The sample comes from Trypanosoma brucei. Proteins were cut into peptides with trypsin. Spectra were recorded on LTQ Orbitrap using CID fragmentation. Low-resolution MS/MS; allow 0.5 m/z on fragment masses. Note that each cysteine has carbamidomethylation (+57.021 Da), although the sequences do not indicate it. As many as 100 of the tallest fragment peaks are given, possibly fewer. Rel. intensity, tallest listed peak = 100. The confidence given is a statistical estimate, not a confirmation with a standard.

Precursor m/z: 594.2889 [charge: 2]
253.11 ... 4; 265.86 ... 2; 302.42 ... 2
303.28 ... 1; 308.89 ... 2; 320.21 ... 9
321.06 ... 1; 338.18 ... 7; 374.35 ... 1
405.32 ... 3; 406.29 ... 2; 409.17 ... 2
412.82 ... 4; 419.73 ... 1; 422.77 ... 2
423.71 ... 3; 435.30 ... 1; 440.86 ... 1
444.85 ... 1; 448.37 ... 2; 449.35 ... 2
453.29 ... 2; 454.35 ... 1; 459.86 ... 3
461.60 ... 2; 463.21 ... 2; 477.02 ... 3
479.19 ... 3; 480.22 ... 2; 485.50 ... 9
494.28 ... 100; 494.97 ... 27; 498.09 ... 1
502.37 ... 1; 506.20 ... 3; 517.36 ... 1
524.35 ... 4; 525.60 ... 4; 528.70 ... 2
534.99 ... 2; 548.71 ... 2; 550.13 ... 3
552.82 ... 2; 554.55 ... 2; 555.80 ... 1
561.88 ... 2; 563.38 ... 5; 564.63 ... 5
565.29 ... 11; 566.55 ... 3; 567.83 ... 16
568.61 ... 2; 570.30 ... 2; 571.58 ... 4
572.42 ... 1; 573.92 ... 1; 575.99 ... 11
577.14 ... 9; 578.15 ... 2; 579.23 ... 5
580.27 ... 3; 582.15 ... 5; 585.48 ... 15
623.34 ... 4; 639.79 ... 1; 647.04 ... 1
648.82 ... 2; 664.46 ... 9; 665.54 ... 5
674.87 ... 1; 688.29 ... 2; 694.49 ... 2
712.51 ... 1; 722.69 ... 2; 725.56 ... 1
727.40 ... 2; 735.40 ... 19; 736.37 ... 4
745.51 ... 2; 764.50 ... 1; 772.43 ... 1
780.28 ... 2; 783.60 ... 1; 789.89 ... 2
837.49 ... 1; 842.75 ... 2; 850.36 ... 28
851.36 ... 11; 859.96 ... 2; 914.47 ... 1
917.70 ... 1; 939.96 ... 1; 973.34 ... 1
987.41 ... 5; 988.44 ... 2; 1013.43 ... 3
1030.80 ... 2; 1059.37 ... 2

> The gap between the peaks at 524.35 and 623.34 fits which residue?
A gap of 98.99 fits valine (V), residue mass 99.07.

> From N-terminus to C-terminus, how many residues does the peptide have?
It contains 10 residues.

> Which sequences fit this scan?
SLHDAVCMVR
Confidence in the match: almost certain, 99%

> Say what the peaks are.
320.21 [b3-H2O]; 338.18 [b3]; 405.32 [y3]; 485.50 [y8-H2O++]; 494.28 [y8++]; 506.20 [b5-H2O]; 524.35 [b5]; 565.29 [y4]; 585.48 [prec-H2O++]; 623.34 [b6]; 664.46 [y5]; 665.54 [y5 iso1]; 735.40 [y6]; 736.37 [y6 iso1]; 850.36 [y7]; 851.36 [y7 iso1]; 987.41 [y8]; 988.44 [y8 iso1]; 1013.43 [b9]